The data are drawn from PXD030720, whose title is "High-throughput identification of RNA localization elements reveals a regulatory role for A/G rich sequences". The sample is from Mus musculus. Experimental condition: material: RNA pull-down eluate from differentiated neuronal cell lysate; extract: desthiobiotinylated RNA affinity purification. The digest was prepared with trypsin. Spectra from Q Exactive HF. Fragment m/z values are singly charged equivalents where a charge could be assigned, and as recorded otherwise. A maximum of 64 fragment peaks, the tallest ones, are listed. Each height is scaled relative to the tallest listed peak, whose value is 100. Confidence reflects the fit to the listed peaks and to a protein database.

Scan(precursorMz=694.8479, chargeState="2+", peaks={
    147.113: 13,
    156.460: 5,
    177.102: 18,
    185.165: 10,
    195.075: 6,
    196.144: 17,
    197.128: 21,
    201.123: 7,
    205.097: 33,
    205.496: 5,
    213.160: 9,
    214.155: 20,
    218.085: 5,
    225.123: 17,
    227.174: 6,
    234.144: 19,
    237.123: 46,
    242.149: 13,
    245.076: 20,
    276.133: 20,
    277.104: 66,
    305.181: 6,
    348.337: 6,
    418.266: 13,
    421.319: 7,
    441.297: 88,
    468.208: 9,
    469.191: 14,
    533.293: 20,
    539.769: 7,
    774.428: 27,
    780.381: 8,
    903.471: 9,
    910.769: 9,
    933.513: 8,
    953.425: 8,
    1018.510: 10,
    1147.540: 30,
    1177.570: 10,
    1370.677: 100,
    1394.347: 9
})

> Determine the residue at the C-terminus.
Residue: lysine (K).

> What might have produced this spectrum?
QLEDELQDLASK
Conf.: confident, 99%

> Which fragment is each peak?
147.11 → y1
234.14 → y2
305.18 → y3
418.27 → y4
533.29 → y5
774.43 → y7
903.47 → y8
1018.51 → y9
1147.54 → y10
242.15 → b2
225.12 → b2-NH3
468.21 → b4-H2O
469.19 → b4-NH3
953.43 → b8-H2O
214.16 → a2

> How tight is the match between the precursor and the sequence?
By calculation the m/z is 694.8488, which means an error of -1.3 ppm.

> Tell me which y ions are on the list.
y1, y2, y3, y4, y5, y7, y8, y9 and y10.